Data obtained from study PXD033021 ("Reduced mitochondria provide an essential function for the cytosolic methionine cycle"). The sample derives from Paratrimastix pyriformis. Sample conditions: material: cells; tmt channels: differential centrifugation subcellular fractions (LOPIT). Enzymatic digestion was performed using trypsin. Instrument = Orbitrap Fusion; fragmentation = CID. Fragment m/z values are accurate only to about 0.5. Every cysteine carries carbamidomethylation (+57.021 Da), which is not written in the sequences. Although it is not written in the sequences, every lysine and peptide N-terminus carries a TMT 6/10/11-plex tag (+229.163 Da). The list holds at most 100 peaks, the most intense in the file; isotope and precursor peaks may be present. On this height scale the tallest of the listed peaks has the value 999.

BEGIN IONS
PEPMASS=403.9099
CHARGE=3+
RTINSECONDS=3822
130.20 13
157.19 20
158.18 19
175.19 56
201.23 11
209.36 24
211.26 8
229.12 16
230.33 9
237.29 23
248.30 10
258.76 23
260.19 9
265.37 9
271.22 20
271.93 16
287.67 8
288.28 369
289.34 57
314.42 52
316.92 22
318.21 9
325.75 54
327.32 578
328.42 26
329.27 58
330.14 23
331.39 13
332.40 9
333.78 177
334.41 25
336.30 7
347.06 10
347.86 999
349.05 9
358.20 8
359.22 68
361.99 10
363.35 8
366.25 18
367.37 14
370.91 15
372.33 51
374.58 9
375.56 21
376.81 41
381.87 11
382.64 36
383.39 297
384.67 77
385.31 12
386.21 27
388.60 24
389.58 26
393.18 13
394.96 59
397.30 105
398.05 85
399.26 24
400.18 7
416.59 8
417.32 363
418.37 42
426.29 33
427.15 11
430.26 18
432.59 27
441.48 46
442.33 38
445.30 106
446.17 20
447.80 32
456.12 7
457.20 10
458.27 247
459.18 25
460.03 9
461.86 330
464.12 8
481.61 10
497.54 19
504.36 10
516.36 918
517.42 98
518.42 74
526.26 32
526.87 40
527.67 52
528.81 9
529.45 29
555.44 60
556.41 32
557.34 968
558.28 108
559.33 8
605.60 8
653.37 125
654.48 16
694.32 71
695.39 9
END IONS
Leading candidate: EVVHVELR 99%
Monoisotopic mass: 1208.7080 Da
Error: -0.1 ppm
Intensity explained: 72%
Cleavages seen: 7 of 7
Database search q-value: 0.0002
From protein: Uncharacterized protein (PAPYR_4589, A0ABQ8UQA8)
Species: Paratrimastix pyriformis
Order not shown by the fragments: none
Fragment assignments:
y1 175.19
y4(2+) 258.76
y2 288.28
y5(2+) 327.32
b4(2+) 347.86
b1 359.22
y6(2+) 376.81
b5(2+) 397.30
prec-H2O(3+) 398.05
y3 417.32
y3+i 418.37
y7(2+) 426.29
b2 458.27
b2+i 459.18
b6(2+) 461.86
y4 516.36
y4+i 517.42
a3 529.45
b3 557.34
b3+i 558.28
y5 653.37
y5+i 654.48
b4 694.32
b4+i 695.39